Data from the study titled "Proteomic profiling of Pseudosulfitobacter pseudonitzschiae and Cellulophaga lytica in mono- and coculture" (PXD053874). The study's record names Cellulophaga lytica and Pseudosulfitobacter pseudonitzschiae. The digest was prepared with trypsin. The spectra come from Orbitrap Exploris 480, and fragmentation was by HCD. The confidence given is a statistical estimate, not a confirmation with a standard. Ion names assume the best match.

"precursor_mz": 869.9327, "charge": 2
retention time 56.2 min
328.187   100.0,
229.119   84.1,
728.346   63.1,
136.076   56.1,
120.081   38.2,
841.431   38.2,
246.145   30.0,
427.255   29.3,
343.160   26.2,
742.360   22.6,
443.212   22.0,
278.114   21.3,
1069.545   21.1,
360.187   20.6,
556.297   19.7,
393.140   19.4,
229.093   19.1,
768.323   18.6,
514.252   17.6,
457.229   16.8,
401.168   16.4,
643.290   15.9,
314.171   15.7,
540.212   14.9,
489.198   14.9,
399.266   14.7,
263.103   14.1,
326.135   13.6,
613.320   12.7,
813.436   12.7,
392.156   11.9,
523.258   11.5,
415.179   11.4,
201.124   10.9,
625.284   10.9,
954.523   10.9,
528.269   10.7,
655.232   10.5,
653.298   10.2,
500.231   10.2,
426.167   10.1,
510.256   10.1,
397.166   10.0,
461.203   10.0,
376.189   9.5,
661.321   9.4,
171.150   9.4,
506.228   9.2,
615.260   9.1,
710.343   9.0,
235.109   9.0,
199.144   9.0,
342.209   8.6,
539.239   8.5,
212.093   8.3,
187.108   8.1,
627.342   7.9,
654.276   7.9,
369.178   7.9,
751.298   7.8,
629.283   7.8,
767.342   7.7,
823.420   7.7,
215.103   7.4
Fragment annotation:
- y2, 246.145
- y3, 360.187
- y4, 523.258
- b2, 229.119
- b3, 328.187
- b4, 427.255
- b5, 556.297
- b6, 613.320
- b7, 728.346
- b8, 841.431
- b9, 954.523
- b10, 1069.545
- y3-NH3, 343.160
- y4-NH3, 506.228
- y5-NH3, 653.298
- y6-H2O, 767.342
- y6-NH3, 768.323
- b7-H2O, 710.343
- b8-H2O, 823.420
- a2, 201.124
- a8, 813.436
- int(VV-CO), 171.150
- int(DV-CO), 187.108
- int(VV), 199.144
- int(DV), 215.103
- int(NN), 229.093
- int(DF-CO), 235.109
- int(DF), 263.103
- int(YN), 278.114
- int(DVV), 314.171
- int(IDF), 376.189
- int(YNN), 392.156
- int(VEGD), 401.168
- int(DFY), 426.167
- int(DVVE), 443.212
- int(DIID), 457.229
- int(DFYN), 540.212
- imm(F), 120.081
- imm(Y), 136.076
Proposed peptides:
1) IDVVEGDIIDFYNNL (99%)
Modified residues: none
Molecular formula: C79H119N17O27
Error: +2.7 ppm
Intensity explained: 75%
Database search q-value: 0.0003
Source protein: Large ribosomal subunit protein uL23 (rplW, F0REZ4)
Position in protein: 82-96
Measured neutral mass: 1737.851 Da